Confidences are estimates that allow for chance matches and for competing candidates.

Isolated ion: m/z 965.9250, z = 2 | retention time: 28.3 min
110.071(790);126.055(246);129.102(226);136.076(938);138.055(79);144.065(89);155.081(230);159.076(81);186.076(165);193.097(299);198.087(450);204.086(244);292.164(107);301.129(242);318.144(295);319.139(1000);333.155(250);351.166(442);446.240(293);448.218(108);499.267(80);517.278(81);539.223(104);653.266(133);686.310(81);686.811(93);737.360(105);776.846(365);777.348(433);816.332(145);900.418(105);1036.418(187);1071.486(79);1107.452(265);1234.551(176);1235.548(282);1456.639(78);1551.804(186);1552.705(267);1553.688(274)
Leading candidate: GTGYPGYKAGYYNGYHY (99%)
Modified residues: none | Monoisotopic mass: 1929.8322 Da | Intensity explained: 65% | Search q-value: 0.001 | From protein: Prisilkin-39-like (LOC103518540, A0A1S3DIT0) | Observed mass: 1929.835 Da | Stretches of unproven order: G1-T2, G3-Y4, P5-Y7, G10-Y11, G14-Y15, H16-Y17
Fragment ions: 319.139 -> y2 +HY, 539.223 -> y4 +GY, 653.266 -> y5 +N, 816.332 -> y6 +Y, 1036.418 -> y8 +GY, 1107.452 -> y9 +A, 1235.548 -> y10 +K, 776.846 -> y13^2+ +PGY, 159.076 -> b2 +GT, 448.218 -> b9^2+, 301.129 -> y2-H2O, 198.087 -> b3-H2O, 155.081 -> int. PG, 292.164 -> int. YK, 318.144 -> int. GYP, 446.240 -> int. PGYK, 517.278 -> int. PGYKA, 110.071 -> H immonium, 136.076 -> Y immonium, 777.348 -> y13^2+ isotope

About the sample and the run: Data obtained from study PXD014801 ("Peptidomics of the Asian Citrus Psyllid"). Taxonomy: Diaphorina citri. Peptides extracted with phenol, chloroform/methanol or TCA/acetone methods, separated by centrifugal ultrafiltration, desalted, and analysed by high-resolution LC-MS/MS on an Orbitrap Fusion Lumos. No enzymatic digestion preceded the measurement of these peptides. The instrument in this experiment was Orbitrap Fusion Lumos.